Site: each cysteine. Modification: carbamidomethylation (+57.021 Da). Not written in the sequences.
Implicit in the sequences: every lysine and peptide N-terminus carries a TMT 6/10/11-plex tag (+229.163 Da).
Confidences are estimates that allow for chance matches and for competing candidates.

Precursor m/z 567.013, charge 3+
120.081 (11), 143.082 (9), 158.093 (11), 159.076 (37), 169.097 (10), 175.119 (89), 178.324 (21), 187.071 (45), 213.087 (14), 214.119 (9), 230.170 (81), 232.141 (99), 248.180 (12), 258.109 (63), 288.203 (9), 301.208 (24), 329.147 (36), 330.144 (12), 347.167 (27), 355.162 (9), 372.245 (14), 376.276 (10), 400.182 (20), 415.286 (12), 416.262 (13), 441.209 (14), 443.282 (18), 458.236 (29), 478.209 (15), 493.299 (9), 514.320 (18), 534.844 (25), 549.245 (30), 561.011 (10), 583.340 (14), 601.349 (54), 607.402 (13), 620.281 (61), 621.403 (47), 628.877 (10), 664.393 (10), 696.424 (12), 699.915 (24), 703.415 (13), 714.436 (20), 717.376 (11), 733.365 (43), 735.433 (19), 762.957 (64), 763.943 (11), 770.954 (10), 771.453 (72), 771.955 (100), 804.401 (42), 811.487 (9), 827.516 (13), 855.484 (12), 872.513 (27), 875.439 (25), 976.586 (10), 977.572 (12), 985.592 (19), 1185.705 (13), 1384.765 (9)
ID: AAAAARVVLSSAARR
Match confidence: good
Modifications: only the fixed ones
Chemical formula: C69[13C]4H132N25[15N]O20
Calculated monoisotopic mass: 1698.0216 Da
Share of listed intensity explained: 24%
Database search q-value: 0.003
Measured neutral mass: 1698.017 Da
Fragment annotation:
120.081 11 ?
143.082 9 ?
158.093 11 y1-NH3
159.076 37 ?
169.097 10 ?
175.119 89 y1
178.324 21 ?
187.071 45 ?
213.087 14 ?
214.119 9 ?
230.170 81 tag ion
232.141 99 ?
248.180 12 ?
258.109 63 ?
288.203 9 ?
301.208 24 b1
329.147 36 ?
330.144 12 ?
347.167 27 ?
355.162 9 ?
372.245 14 b2
376.276 10 ?
400.182 20 ?
415.286 12 a3
416.262 13 ?
441.209 14 ?
443.282 18 b3
458.236 29 ?
478.209 15 ?
493.299 9 ?
514.320 18 b4
534.844 25 ?
549.245 30 ?
561.011 10 precursor-H2O 3+
583.340 14 ?
601.349 54 ?
607.402 13 ?
620.281 61 ?
621.403 47 ?
628.877 10 y12 2+
664.393 10 y13 2+
696.424 12 ?
699.915 24 y14 2+
703.415 13 ?
714.436 20 ?
717.376 11 ?
733.365 43 ?
735.433 19 ?
762.957 64 b14 2+
763.943 11 ?
770.954 10 ?
771.453 72 ?
771.955 100 ?
804.401 42 ?
811.487 9 ?
827.516 13 ?
855.484 12 ?
872.513 27 ?
875.439 25 ?
976.586 10 ?
977.572 12 ?
985.592 19 ?
1185.705 13 y11
1384.765 9 ?

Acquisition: Sample species: Homo sapiens. Sample details: material: cultured cells. enzyme=trypsin. Acquired on Orbitrap Fusion Lumos with HCD.